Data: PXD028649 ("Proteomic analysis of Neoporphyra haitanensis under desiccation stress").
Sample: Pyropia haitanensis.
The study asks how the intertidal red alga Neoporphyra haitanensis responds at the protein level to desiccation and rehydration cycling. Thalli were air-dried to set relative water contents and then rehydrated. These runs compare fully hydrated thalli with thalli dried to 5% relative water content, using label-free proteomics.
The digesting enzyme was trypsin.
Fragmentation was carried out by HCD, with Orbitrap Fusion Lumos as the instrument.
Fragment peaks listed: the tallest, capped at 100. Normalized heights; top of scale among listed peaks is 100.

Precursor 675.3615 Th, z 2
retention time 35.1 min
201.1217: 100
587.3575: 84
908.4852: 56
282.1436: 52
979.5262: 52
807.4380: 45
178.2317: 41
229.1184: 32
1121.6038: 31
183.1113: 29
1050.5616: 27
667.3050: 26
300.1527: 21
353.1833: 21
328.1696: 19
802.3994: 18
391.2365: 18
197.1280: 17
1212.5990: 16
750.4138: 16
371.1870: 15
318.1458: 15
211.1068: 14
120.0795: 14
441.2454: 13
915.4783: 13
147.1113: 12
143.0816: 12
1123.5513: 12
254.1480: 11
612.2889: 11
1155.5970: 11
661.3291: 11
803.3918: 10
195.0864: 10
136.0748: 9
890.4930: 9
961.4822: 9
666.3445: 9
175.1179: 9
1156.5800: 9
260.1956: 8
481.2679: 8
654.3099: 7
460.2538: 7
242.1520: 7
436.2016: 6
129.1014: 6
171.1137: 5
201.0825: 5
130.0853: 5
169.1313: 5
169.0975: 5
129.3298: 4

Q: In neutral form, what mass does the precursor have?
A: Evaluating 2 × (m/z − 1.00728) gives 1348.708 Da.

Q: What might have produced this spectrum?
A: EVAAATGYPVMLK [99%]

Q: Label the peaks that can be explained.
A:
147.1113  y1
260.1956  y2
391.2365  y3
587.3575  y5
750.4138  y6
807.4380  y7
908.4852  y8
979.5262  y9
1050.5616  y10
1121.6038  y11
229.1184  b2
300.1527  b3
371.1870  b4
129.1014  y1-18
130.0853  y1-17
890.4930  y8-18
481.2679  y9-18(2+)
211.1068  b2-18
282.1436  b3-18
353.1833  b4-18
201.1217  a2
666.3445  prec-18(2+)
143.0816  AA internal
169.1313  PV-28 internal
171.1137  VA internal
197.1280  PV internal
318.1458  GYP internal
328.1696  PVM internal
136.0748  immonium Y

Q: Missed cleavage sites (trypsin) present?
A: No site was missed.

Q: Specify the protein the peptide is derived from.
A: Uncharacterized protein (I4F81_004904, A0ACC3BWR3, Pyropia yezoensis), residues 257 to 269.

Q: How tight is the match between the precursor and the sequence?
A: Calculated m/z 675.3603 implies an error of +1.8 ppm.